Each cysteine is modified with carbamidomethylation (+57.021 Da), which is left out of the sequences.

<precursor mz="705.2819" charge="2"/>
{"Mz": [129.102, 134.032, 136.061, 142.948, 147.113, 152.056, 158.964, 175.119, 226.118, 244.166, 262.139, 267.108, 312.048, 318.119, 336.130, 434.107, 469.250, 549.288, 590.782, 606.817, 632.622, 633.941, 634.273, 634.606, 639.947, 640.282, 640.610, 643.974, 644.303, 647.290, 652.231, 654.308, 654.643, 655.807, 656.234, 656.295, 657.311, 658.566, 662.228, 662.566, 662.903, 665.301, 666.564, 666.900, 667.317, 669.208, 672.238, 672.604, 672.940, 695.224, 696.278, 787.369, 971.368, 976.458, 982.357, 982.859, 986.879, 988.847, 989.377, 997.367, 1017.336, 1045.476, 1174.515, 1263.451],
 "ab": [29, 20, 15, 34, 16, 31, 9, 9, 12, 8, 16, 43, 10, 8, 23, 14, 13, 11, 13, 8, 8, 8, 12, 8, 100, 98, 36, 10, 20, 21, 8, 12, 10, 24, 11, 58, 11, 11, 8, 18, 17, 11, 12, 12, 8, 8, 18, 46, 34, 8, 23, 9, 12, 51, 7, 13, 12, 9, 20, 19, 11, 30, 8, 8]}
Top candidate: HES(+79.97)PSNESSLDK (99%)
PTMs: phosphorylation on S3 | Molecular formula: C53H85N16O27P | Theoretical neutral mass: 1408.5508 Da | Mass error: -1.1 ppm | Share of listed intensity explained: 28% | Cleavages seen: 5 of 11 | Neutral mass: 1408.549 Da | Residues the ladder does not order: H1-E2, P4-E7, S8-L10
Annotation: 129.102 [y1-18] | 147.113 [y1] | 262.139 [y2] | 267.108 [b2] | 336.130 [b3-98] | 434.107 [b3] | 549.288 [y5] | 656.295 [parent-98^2] | 696.278 [parent-18^2] | 976.458 [y9] | 1017.336 [b9-18] | 1045.476 [y10-98] | 1174.515 [y11-98] | 1263.451 [b11]

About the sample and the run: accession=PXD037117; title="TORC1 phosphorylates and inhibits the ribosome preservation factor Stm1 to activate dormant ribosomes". Species in the dataset: Saccharomyces cerevisiae and Homo sapiens. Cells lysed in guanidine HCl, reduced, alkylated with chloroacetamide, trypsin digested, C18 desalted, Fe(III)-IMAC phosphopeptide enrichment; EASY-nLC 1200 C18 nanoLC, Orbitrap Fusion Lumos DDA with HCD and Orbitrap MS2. Sample details: extract: phosphopeptides (Fe(III)-IMAC enrichment). Data acquired on Orbitrap Fusion Lumos.